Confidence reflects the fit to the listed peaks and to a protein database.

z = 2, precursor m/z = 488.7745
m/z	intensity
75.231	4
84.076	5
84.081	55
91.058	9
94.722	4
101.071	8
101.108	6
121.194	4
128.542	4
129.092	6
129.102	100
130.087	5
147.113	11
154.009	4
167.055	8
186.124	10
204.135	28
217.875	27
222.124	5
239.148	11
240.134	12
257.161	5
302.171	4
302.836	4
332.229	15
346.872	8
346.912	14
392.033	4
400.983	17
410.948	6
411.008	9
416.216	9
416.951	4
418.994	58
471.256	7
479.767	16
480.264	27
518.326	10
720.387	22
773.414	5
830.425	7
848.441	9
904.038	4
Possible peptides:
#1 KQSDSVKGK | 99%
Modifications: none; Monoisotopic mass: 975.5349 Da; Cleavages seen: 6 of 8; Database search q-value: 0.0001; Observed mass: 975.534 Da; Order taken from the database: S3-D4, S5-V6
Annotated peaks: {"147.113": "y1", "204.135": "y2", "332.229": "y3", "518.326": "y5", "720.387": "y7", "848.441": "y8", "257.161": "b2", "773.414": "b7", "830.425": "b8", "129.102": "y1-H2O", "130.087": "y1-NH3", "186.124": "y2-H2O", "416.216": "y8-NH3²⁺", "239.148": "b2-H2O", "240.134": "b2-NH3", "101.108": "a1", "479.767": "p-H2O²⁺", "480.264": "p-NH3²⁺", "84.081": "K-NH3 immonium", "101.071": "Q immonium"}

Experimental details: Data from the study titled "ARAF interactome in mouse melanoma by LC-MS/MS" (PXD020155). The origin of the sample is Mus musculus. Recorded for this sample: strain: NRAS-mutated mouse melanoma cells; material: cultured melanoma cells; medium: HAM F-12 with 10% fetal bovine serum; extract: anti-ARAF immunoprecipitation, on-bead tryptic digest. Digest: trypsin. Instrument: Q Exactive HF-X; fragmentation: HCD.